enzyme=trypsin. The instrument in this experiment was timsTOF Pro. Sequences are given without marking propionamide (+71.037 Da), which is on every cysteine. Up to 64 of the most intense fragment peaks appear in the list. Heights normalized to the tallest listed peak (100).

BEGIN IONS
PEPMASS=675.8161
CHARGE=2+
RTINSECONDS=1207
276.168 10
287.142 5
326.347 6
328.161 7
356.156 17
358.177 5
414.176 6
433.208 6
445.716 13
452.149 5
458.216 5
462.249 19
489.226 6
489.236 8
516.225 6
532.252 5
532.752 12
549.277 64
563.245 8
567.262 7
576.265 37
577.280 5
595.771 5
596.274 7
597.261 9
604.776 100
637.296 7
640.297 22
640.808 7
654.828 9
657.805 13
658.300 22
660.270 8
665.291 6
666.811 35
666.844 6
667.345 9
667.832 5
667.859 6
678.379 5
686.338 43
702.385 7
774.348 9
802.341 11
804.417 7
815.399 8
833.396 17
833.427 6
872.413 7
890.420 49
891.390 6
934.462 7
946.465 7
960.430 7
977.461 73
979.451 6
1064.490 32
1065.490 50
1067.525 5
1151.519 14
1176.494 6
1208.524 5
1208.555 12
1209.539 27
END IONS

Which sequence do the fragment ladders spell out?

Precursor m/z 675.8161 at 2+ works out to 1349.618 Da neutral mass.

y-ion series, C-terminus onward, starting at 19.018 (water plus a proton):
y2 276.168: +257.150 = a gap consistent with E + K, or R + T
y3 462.249: +186.081 = W
y4 549.277: +87.028 = S
y5 686.338: +137.061 = H
y6 833.396: +147.058 = F
y7 890.420: +57.024 = G
y8 977.461: +87.041 = S
y9 1064.490: +87.029 = S
y10 1151.519: +87.029 = S
y11 1208.555: +57.036 = G
Interval from the last y ion to the full peptide (MH+): 142.07 = maybe A + A

b series, reading in from the N-terminus, initial value a proton (1.007):
b? 665.291: +664.284 = residues not identified by this step
b? 802.341: +137.050 = H
b? 1176.494: +374.153 = residues not identified by this step
Subtracting water and the last b ion from MH+: 156.12 = R

b 1176.494 plus y 276.168 differs from the neutral mass plus two protons by 101.03 = T

Reading, N- to C-terminus: {142.07}GSSSGFHSWTR (unresolved stretches are given as masses).

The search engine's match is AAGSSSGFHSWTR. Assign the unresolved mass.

142.07: AA, 142.074 by calculation
Total: 1349.611 Da calculated, 1349.618 Da from the precursor.

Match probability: 0.99
Matched peaks: 276.17 is y2, 462.25 is y3, 549.28 is y4, 686.34 is y5, 833.40 is y6, 890.42 is y7, 445.72 is y7^2+, 977.46 is y8, 489.24 is y8^2+, 1064.49 is y9, 532.75 is y9^2+, 1151.52 is y10, 576.27 is y10^2+, 1208.56 is y11, 604.78 is y11^2+, 640.30 is y12^2+, 665.29 is b8, 802.34 is b9, 1176.49 is b12, 532.25 is y4-17, 815.40 is y6-18, 872.41 is y7-18, 960.43 is y8-17, 567.26 is y10-18^2+, 595.77 is y11-18^2+, 596.27 is y11-17^2+, 356.16 is b5-18, 637.30 is a8, 774.35 is a9, 666.81 is p-18^2+